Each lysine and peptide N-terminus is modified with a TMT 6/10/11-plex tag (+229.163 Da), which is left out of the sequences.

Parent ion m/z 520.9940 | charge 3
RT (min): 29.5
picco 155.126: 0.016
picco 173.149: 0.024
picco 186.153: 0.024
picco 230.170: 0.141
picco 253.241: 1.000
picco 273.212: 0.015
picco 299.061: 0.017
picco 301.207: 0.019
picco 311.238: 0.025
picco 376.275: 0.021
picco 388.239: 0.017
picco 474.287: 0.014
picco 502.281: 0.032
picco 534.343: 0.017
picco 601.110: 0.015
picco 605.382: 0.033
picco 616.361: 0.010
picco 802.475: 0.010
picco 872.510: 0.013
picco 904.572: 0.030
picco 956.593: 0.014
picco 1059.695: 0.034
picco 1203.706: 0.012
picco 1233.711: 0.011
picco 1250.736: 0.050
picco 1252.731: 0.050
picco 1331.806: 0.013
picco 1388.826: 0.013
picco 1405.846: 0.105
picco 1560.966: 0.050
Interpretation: ASNPKASAK - fairly high, 90%
Mods: only the fixed ones; Chemical formula: C60[13C]12H124N15[15N]3O19; Precursor mass error: -0.1 ppm; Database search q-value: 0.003; Source protein: ER membrane protein complex subunit 2 (EMC2, Q15006); Location: 240-248; Species: Homo sapiens; Neutral mass: 1559.960 Da; Peptide ends: one end was not made by the enzyme; Order not shown by the fragments: P4-K5, S7-A8
Ion assignments:
intact tag	230.17
a1	273.21
b1	301.21
y1	376.28
b2	388.24
a3	474.29
b3	502.28
y3	534.34
y4	605.38
b5	956.59
y6	1059.70
prec	1560.97

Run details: The sample originates from Homo sapiens. The study searches for MHC class I-presented tumor-specific antigens in colorectal cancer using a proteogenomic approach with personalized RNA-seq databases. Immunopeptidomes were profiled from colorectal cancer cell lines (four TMT-multiplexed technical replicates per line) and from patient tumors with matched normal adjacent tissue multiplexed in one run per patient. The peptides come from proteins digested with trypsin. The measurements were made on Orbitrap Exploris 480.